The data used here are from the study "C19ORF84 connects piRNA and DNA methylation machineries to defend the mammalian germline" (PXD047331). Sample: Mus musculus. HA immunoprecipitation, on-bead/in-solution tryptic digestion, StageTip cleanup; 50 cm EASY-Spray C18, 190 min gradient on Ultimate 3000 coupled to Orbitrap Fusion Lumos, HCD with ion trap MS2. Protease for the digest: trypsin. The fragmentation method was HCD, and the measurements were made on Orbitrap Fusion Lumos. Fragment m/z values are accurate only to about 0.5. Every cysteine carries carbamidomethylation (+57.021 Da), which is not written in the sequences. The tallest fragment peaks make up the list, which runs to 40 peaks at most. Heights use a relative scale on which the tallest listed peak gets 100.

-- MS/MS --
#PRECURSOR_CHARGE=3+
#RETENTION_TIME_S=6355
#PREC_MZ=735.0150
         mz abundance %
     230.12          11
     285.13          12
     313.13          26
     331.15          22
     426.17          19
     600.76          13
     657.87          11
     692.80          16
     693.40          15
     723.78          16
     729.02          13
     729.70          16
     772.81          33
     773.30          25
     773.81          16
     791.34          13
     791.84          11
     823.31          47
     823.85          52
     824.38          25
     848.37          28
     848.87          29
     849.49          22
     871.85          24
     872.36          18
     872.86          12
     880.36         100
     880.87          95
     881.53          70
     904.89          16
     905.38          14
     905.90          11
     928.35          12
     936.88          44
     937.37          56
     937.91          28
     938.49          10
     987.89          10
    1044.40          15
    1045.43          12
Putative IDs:
1) N[Deamidated]GGTLNTCALRPM[Oxidation]YIYGER (confidence 75%)
Peak labels: b3+ 230.12 | b4-H2O+ 313.13 | b4+ 331.15 | b5-H2O+ 426.17 | y9++ 600.76 | y11++ 692.80 | precursor-H2O+++ 729.02 | y12++ 772.81 | a8+ 791.34 | y13++ 823.85 | y14++ 880.36 | y15++ 937.37 | y16++ 987.89 | y8+ 1044.40 | y8+ M+1 1045.43